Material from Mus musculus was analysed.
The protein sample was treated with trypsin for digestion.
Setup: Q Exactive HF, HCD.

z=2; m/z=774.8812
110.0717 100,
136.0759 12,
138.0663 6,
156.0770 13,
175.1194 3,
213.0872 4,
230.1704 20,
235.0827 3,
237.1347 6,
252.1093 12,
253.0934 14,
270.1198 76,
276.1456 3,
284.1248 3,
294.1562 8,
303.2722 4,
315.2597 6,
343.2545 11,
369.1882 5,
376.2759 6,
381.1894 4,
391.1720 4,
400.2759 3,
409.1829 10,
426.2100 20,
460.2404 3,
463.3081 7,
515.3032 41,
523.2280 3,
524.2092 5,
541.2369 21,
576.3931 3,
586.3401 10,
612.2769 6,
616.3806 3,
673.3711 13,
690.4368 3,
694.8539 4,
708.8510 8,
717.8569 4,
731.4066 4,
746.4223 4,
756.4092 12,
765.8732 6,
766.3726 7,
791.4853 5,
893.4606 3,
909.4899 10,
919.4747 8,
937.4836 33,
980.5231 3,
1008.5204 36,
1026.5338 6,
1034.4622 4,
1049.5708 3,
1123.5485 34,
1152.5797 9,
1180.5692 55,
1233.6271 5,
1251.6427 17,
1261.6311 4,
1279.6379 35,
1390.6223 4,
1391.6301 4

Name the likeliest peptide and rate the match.
[+229.1629]-LGDASTYADGVHN (confidence 99%)

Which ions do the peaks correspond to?
y2 +HN at 270.1198; y3 +V at 369.1882; y4 +G at 426.2100; y5 +D at 541.2369; y6 +A at 612.2769; y10 at 1034.4622; b1 +[+229.1629]-L at 343.2545; b2 +G at 400.2759; b3 +D at 515.3032; b4 +A at 586.3401; b5 +S at 673.3711; b7 +TY at 937.4836; b8 +A at 1008.5204; b9 +D at 1123.5485; b10 +G at 1180.5692; b11 +V at 1279.6379; b12^2+ +H at 708.8510; y2-H2O at 252.1093; y2-NH3 at 253.0934; y4-NH3 at 409.1829; y5-H2O at 523.2280; y5-NH3 at 524.2092; b6-H2O at 756.4092; b7-H2O at 919.4747; b11-H2O at 1261.6311; a1 at 315.2597; a7 at 909.4899; a8 at 980.5231; a10 at 1152.5797; a11 at 1251.6427; p-H2O^2+ at 765.8732; p-NH3^2+ at 766.3726; internal-VH at 237.1347; internal-GVH at 294.1562; immonium H at 110.0717; immonium Y at 136.0759; tag ion at 230.1704